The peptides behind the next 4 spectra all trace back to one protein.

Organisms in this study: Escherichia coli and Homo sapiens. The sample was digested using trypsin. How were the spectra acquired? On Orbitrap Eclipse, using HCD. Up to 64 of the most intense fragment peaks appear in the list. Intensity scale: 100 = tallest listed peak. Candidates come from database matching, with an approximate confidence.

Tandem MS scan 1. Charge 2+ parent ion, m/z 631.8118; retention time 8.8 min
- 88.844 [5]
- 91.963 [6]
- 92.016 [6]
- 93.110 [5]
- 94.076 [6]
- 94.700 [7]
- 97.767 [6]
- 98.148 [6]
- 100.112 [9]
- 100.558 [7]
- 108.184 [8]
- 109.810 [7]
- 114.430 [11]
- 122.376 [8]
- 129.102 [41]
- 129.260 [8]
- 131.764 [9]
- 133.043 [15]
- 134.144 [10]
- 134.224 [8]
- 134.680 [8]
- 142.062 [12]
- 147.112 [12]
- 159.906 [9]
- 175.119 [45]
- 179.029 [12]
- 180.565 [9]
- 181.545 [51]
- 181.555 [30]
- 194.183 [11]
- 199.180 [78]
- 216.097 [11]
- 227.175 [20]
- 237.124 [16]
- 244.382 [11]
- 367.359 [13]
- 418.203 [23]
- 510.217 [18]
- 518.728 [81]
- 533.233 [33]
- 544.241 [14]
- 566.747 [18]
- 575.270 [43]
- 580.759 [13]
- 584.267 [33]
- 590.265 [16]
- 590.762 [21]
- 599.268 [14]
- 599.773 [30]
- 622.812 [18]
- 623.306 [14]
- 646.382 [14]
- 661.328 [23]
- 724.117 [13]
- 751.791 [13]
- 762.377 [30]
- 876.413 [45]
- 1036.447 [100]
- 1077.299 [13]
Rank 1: IIC[Carbamidomethyl]NTKDNER
Reliability: 99%
Peak annotations:
m/z 133.043: imm C(cam)
m/z 175.119: y1
m/z 199.180: a2
m/z 216.097: int. NT
m/z 227.175: b2
m/z 418.203: y3
m/z 510.217: y8-17^2
m/z 518.728: y8^2
m/z 533.233: y4
m/z 566.747: y9-17^2
m/z 575.270: y9^2
m/z 622.812: p-18^2
m/z 623.306: p-17^2
m/z 661.328: y5
m/z 762.377: y6
m/z 876.413: y7
m/z 1036.447: y8

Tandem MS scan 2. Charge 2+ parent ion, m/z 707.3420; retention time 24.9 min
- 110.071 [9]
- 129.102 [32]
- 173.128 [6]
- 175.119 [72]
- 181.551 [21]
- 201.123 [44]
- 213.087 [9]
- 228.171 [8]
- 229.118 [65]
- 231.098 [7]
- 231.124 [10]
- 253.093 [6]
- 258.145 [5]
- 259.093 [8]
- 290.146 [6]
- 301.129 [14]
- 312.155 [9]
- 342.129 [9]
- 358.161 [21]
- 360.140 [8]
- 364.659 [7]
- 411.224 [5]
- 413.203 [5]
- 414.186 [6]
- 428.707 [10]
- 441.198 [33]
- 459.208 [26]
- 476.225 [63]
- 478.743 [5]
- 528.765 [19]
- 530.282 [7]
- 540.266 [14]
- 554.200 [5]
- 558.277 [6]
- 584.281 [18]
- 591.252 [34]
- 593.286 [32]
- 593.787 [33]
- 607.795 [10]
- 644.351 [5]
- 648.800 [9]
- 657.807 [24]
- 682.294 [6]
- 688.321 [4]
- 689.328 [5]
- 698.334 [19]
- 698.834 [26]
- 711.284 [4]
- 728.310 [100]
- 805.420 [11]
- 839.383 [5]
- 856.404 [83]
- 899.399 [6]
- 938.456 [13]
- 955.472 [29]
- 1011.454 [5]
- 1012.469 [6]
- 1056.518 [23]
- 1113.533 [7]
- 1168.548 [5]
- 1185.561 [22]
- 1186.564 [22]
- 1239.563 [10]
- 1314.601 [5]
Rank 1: VEETVKHDWDR
Reliability: 99%
Peak annotations:
m/z 110.071: imm H
m/z 175.119: y1
m/z 201.123: a2
m/z 213.087: int. ET-18
m/z 228.171: int. VK
m/z 229.118: b2
m/z 231.098: int. ET
m/z 253.093: int. HD
m/z 259.093: int. EE
m/z 290.146: y2
m/z 342.129: int. EET-18
m/z 358.161: b3
m/z 360.140: int. EET
m/z 364.659: y5^2
m/z 428.707: y6^2
m/z 441.198: b4-18
m/z 459.208: b4
m/z 476.225: y3
m/z 528.765: y8^2
m/z 530.282: a5
m/z 540.266: b5-18
m/z 554.200: int. HDWD
m/z 558.277: b5
m/z 584.281: y9-18^2
m/z 591.252: y4
m/z 593.286: y9^2
m/z 593.787: y9^2 13C
m/z 648.800: y10-18^2
m/z 657.807: y10^2
m/z 698.334: p-18^2
m/z 698.834: p-17^2
m/z 711.284: y5-17
m/z 728.310: y5
m/z 805.420: b7-18
m/z 839.383: y6-17
m/z 856.404: y6
m/z 938.456: b8
m/z 955.472: y7
m/z 1056.518: y8
m/z 1168.548: y9-17
m/z 1185.561: y9
m/z 1186.564: y9 13C
m/z 1239.563: b10
m/z 1314.601: y10

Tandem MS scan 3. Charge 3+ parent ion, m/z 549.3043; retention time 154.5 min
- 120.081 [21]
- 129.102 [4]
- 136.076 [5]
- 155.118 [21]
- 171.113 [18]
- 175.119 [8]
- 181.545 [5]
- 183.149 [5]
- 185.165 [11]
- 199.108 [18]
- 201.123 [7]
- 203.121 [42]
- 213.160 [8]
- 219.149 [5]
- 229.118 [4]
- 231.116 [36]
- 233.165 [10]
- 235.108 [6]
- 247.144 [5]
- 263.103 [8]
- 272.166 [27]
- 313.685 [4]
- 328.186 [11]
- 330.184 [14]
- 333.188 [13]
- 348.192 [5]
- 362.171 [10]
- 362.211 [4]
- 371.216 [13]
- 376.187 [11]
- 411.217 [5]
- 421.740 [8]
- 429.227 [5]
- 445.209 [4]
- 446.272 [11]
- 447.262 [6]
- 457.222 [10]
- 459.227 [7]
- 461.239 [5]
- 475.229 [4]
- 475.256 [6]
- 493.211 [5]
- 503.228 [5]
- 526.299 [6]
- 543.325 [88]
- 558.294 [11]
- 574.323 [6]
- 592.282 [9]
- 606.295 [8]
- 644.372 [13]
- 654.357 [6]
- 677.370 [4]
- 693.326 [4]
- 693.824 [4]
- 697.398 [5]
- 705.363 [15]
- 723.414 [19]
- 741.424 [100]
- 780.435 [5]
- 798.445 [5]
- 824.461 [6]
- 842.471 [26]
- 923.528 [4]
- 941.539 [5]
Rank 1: VMVLDFVTPTPLGTR
Reliability: 99%
Peak annotations:
m/z 120.081: imm F
m/z 171.113: int. LG
m/z 175.119: y1
m/z 185.165: int. VL-28
m/z 199.108: int. TP
m/z 201.123: int. VT
m/z 203.121: a2
m/z 213.160: int. VL
m/z 219.149: int. FV-28
m/z 229.118: int. LD
m/z 231.116: b2
m/z 235.108: int. DF-28
m/z 247.144: int. FV
m/z 263.103: int. DF
m/z 272.166: y5^2
m/z 313.685: y6-18^2
m/z 328.186: int. VLD
m/z 330.184: b3
m/z 333.188: y3
m/z 348.192: int. FVT
m/z 362.171: int. DFV
m/z 362.211: y7-18^2
m/z 371.216: y7^2
m/z 376.187: int. LDF
m/z 421.740: y8^2
m/z 446.272: y4
m/z 459.227: int. MVLD
m/z 475.256: int. VLDF
m/z 526.299: y5-17
m/z 543.325: y5
m/z 558.294: b5
m/z 644.372: y6
m/z 677.370: a6
m/z 705.363: b6
m/z 723.414: y7-18
m/z 741.424: y7
m/z 824.461: y8-18
m/z 842.471: y8
m/z 923.528: y9-18
m/z 941.539: y9

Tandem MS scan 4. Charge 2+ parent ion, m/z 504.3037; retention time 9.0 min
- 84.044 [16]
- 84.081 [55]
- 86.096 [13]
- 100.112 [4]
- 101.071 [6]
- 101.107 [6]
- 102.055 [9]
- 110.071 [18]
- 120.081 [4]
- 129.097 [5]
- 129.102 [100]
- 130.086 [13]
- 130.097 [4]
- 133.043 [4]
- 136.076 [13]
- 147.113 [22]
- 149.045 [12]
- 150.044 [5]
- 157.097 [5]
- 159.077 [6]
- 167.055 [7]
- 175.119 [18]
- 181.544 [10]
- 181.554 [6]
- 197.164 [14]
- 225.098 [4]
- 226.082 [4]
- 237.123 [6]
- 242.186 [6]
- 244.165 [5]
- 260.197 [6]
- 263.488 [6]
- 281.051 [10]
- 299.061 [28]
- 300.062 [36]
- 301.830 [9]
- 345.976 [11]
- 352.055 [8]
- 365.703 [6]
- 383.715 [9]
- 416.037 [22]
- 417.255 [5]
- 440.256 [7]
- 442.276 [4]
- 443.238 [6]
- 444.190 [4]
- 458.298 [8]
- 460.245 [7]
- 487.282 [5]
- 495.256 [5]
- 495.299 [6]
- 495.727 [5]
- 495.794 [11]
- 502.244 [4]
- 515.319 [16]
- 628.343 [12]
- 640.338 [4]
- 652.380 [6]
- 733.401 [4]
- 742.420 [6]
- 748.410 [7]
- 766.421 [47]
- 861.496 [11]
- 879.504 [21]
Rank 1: KIGGHGPTLK
Reliability: 99%
Peak annotations:
m/z 84.081: imm K-17
m/z 86.096: imm L/I
m/z 101.107: a1
m/z 110.071: imm H
m/z 129.102: y1-18
m/z 130.086: y1-17
m/z 147.113: y1
m/z 242.186: b2
m/z 260.197: y2
m/z 365.703: b8-18^2
m/z 383.715: y8^2
m/z 440.256: y9^2
m/z 458.298: y4
m/z 495.299: p-18^2
m/z 495.794: p-17^2
m/z 515.319: y5
m/z 652.380: y6
m/z 748.410: b8
m/z 766.421: y8
m/z 861.496: b9
m/z 879.504: y9

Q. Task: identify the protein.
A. Thioredoxin reductase 1, cytoplasmic (TXNRD1, Q16881, Homo sapiens).

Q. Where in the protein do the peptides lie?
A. KIGGHGPTLK (129-138), VMVLDFVTPTPLGTR (188-202), VEETVKHDWDR (240-250), IICNTKDNER (575-584).

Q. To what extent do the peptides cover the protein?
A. 46 of 649 residues; coverage 7%.